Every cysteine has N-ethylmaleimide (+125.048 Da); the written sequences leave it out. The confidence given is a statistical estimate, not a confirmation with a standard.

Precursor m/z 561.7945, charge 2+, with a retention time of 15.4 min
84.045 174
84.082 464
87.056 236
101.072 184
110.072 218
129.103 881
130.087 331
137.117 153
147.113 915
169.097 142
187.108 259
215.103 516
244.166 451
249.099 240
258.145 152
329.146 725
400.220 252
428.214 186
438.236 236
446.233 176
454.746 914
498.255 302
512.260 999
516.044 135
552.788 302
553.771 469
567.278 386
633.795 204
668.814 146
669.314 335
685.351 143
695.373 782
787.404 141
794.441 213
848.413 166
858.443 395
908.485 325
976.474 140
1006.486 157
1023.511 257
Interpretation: VDNVKEYQK (high)
PTMs: none | Calculated mass: 1121.5717 Da | Species: Drosophila melanogaster
Fragment annotation:
84.045 174 Imm-E-H2O
84.082 464 Imm-K-NH3
87.056 236 Imm-N
101.072 184 Imm-Q
110.072 218 unassigned
129.103 881 y1-H2O
130.087 331 y1-NH3
137.117 153 unassigned
147.113 915 y1
169.097 142 unassigned
187.108 259 a2
215.103 516 b2
244.166 451 unassigned
249.099 240 unassigned
258.145 152 y2-NH3
329.146 725 b3
400.220 252 a4
428.214 186 b4
438.236 236 y3
446.233 176 y7-NH3(2+)
454.746 914 y7(2+)
498.255 302 unassigned
512.260 999 y8(2+)
516.044 135 unassigned
552.788 302 prec-H2O(2+)
553.771 469 unassigned
567.278 386 y4
633.795 204 unassigned
668.814 146 unassigned
669.314 335 unassigned
685.351 143 b6
695.373 782 y5
787.404 141 unassigned
794.441 213 y6
848.413 166 b7
858.443 395 unassigned
908.485 325 y7
976.474 140 b8
1006.486 157 y8-NH3
1023.511 257 y8

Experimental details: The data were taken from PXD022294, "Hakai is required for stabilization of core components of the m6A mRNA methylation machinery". Sample species: Drosophila melanogaster. Recorded for this sample: strain: S2R+; material: cells; silac mix: Hakai knockdown (heavy) vs lacZ control knockdown (light), forward. The protein sample was treated with trypsin for digestion. Fragmentation was carried out by HCD, with Q Exactive Plus as the instrument.